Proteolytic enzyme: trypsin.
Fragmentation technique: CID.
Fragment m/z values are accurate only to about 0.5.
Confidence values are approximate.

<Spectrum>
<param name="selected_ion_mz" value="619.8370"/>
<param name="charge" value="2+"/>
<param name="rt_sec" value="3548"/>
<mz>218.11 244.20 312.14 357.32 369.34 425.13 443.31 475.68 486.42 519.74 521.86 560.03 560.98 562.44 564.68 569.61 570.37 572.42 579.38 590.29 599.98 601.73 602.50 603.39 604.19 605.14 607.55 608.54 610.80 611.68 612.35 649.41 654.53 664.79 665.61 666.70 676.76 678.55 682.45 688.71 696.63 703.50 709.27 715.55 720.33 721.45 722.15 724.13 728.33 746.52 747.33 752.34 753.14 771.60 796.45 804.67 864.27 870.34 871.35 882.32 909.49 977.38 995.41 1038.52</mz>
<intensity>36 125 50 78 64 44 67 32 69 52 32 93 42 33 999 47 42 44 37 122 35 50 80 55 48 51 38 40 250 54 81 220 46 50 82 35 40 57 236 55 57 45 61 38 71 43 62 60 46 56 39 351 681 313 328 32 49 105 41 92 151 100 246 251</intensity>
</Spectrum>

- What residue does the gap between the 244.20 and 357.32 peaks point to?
  The observed gap, 113.12, agrees with the residue mass of leucine or isoleucine (L/I), 113.08.

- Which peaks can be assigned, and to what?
  244.20 = y2 | 312.14 = b3-18 | 357.32 = y3 | 425.13 = b4-18 | 443.31 = b4 | 486.42 = y4 | 572.42 = b5-18 | 590.29 = b5 | 610.80 = precursor-18^2 | 649.41 = y5 | 753.14 = b6 | 796.45 = y6 | 882.32 = b7 | 909.49 = y7 | 977.38 = b8-18 | 995.41 = b8 | 1038.52 = y8

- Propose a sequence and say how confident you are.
  VTELFYEIPK (99%)